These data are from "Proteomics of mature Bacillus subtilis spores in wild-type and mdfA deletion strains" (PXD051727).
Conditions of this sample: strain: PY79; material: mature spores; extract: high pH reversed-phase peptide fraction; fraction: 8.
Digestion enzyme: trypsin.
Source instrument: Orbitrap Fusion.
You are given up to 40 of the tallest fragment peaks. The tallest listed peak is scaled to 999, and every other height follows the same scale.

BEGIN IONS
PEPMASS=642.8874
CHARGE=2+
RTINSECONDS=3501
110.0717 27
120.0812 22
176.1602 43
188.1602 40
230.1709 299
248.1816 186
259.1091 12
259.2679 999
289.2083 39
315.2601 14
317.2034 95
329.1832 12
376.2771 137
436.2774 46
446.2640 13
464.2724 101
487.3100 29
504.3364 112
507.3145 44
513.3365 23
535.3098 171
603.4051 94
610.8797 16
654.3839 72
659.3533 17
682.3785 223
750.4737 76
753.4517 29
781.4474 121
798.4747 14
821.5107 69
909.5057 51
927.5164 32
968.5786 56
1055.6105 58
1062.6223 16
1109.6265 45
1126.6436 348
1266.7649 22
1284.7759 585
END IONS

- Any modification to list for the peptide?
  Yes: a TMT 6/10/11-plex tag on the N-terminus and a TMT 6/10/11-plex tag on K7.

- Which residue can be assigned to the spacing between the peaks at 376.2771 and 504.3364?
  Gap of 128.0593 observed, consistent with residue mass 128.0586 for glutamine (Q).

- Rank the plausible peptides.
  1. [TMT6plex]-SFAFVQK[TMT6plex], 99%

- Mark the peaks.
  376.2771 y1, 504.3364 y2, 603.4051 y3, 750.4737 y4, 821.5107 y5, 968.5786 y6, 317.2034 b1, 464.2724 b2, 535.3098 b3, 682.3785 b4, 781.4474 b5, 909.5057 b6, 487.3100 y2-17, 446.2640 b2-18, 289.2083 a1, 436.2774 a2, 507.3145 a3, 654.3839 a4, 753.4517 a5, 1284.7759 prec, 120.0812 imm F, 230.1709 whole tag